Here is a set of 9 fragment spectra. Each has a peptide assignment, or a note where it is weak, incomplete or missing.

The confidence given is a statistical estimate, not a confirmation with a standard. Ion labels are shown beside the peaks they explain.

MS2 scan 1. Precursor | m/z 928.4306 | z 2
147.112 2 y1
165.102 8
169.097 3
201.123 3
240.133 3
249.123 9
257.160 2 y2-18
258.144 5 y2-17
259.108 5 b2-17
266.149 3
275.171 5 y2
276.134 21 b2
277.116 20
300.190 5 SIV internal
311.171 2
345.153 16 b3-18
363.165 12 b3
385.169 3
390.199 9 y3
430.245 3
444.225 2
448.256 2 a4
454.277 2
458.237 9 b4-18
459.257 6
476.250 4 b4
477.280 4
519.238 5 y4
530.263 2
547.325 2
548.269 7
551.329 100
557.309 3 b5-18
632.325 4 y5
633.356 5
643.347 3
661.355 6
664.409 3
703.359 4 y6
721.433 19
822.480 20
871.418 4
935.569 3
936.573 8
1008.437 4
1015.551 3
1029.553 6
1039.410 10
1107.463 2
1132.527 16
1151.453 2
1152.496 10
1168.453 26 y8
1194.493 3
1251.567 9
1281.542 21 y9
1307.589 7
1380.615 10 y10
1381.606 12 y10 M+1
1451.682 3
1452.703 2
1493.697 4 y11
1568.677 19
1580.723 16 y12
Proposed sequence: FQSIVIGC[+305.0682]ALEDQK [85%]; or something else [15%]
Chemical formula: C78H126N20O28S2
Stretches of unproven order: F1-Q2, G7-C8

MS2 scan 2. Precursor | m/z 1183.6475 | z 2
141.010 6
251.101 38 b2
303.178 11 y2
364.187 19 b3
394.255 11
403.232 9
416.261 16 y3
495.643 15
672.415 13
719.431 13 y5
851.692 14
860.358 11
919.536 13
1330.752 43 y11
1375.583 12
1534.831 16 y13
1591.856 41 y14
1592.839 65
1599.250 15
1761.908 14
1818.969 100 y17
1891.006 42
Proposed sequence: SYIIAGGLGGFGLELAQW[+3.9949]LIQR [40%]; or something else [60%]

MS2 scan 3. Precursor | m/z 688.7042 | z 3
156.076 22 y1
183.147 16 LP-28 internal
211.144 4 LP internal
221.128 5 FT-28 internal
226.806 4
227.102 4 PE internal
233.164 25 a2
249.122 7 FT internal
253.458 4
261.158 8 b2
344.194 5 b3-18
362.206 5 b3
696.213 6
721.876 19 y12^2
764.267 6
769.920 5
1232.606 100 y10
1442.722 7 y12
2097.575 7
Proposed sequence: LFTFLPLPEIDHIMQLH [90%]
Chemical formula: C99H150N22O24S
Stretches of unproven order: L1-F2, F4-L5, P6-L7, P8-L16

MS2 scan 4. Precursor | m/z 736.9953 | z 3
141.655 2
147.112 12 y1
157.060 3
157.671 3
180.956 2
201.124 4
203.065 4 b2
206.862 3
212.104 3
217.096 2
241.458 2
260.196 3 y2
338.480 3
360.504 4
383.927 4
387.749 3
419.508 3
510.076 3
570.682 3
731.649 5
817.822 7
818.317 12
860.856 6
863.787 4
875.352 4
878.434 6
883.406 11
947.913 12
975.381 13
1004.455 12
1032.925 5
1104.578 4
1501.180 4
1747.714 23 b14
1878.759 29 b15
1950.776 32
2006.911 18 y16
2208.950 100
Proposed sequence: SDLEMQYETLQEELMALK + a calcium ion in place of two protons (+37.947 Da) (site open) [40%]; or something else [60%]

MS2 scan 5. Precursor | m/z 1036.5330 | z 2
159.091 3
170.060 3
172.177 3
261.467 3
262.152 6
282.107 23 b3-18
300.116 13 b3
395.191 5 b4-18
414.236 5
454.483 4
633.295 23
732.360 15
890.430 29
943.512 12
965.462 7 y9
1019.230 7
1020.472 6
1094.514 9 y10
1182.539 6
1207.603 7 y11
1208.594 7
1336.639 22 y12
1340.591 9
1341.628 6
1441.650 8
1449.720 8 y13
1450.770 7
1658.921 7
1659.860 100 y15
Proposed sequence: DPSLPLLELQ[+0.9840]DIMTSVSGR [90%]
Chemical formula: C89H150N22O32S
Stretches of unproven order: D1-S3, P5-L6, D11-R19

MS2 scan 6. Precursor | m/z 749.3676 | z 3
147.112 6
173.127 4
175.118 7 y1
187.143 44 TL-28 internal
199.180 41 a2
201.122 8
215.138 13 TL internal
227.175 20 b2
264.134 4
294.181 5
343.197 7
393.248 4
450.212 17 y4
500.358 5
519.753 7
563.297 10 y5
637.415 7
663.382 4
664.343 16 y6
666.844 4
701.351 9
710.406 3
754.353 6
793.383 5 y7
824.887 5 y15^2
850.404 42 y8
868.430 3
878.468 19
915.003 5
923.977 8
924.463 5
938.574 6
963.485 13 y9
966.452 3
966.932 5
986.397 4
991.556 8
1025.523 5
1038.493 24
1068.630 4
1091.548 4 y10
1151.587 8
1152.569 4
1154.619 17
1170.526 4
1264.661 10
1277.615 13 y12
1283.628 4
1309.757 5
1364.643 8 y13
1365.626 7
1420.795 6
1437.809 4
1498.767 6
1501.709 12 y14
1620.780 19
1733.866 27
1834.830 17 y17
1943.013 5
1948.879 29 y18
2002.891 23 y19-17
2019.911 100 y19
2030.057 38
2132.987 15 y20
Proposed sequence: LLANGEFHSGEQLGETLGMSR [99%]
Chemical formula: C95H152N28O33S
Stretches of unproven order: G5-E6, G10-E11, G18-S20

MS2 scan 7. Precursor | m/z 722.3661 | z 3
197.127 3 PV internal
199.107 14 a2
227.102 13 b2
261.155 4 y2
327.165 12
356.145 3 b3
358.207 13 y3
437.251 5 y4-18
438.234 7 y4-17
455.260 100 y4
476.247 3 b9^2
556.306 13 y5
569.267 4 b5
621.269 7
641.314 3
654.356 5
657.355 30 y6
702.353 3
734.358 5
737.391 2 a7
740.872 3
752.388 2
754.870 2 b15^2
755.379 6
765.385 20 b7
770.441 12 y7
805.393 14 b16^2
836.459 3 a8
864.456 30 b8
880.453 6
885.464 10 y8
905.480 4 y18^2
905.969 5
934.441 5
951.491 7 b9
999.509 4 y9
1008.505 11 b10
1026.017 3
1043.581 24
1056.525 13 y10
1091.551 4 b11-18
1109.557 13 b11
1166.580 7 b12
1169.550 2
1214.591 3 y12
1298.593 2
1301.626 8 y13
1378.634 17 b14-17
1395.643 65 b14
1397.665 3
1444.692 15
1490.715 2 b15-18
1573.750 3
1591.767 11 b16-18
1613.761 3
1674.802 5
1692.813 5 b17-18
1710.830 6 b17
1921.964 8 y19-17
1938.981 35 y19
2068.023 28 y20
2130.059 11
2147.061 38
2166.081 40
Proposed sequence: PEEGRPVVSGTGNDITTPPNK [99%]
Chemical formula: C91H149N27O34
Stretches of unproven order: G4-R5, P6-V7, N20-K21

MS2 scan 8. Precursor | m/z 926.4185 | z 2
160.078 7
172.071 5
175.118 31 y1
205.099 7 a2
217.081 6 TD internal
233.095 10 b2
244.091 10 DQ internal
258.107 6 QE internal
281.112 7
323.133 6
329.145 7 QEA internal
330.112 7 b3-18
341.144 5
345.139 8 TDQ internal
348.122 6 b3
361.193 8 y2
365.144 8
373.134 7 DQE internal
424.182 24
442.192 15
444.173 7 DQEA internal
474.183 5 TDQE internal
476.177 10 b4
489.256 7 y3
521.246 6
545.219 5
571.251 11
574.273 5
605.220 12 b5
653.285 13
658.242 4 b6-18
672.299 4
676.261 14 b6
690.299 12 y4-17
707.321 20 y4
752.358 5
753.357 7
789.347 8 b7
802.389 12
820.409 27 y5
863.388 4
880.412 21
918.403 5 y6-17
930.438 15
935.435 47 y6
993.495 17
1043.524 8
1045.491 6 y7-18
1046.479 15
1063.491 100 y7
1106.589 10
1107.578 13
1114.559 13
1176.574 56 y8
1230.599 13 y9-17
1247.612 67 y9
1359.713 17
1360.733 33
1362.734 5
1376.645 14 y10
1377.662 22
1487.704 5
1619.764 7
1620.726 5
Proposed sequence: MTDQEAIQDLW[+31.9898]QWR [80%]; or MTDQEAIQDLWQW[+31.9898]R [10%]

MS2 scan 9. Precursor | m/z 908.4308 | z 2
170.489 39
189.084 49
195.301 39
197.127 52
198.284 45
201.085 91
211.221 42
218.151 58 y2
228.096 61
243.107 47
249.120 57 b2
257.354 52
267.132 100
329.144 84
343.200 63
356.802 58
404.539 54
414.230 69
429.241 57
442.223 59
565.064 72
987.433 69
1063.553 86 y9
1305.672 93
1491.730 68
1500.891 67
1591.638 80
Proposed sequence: FTYEDPNEAVREFAK [35%]; or something else [65%]

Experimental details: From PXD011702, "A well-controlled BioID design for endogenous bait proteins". The biological material was derived from Homo sapiens. The study develops a BioID proximity-labelling design for endogenous p53 in which a T2A-BirA* module is knocked into the TP53 locus and a base editor converts T2A cleavage into a p53-BirA* fusion, giving isogenic control and bait populations. Endogenous-design samples are compared with forced overexpression of p53-BirA* and parental controls by label-free quantification after doxorubicin treatment, in biological triplicate. HCT116 cells, doxorubicin 1 µM and biotin 50 µM for 24 h, RIPA lysis, streptavidin bead enrichment of biotinylated proteins, on-bead trypsin digestion, label-free LC-MS/MS on Q Exactive (HCD). The protease used was trypsin. The mass spectrometer was Q Exactive. These are deconvoluted peaks, so an ion of higher charge, the precursor included, can appear at its 1+ m/z.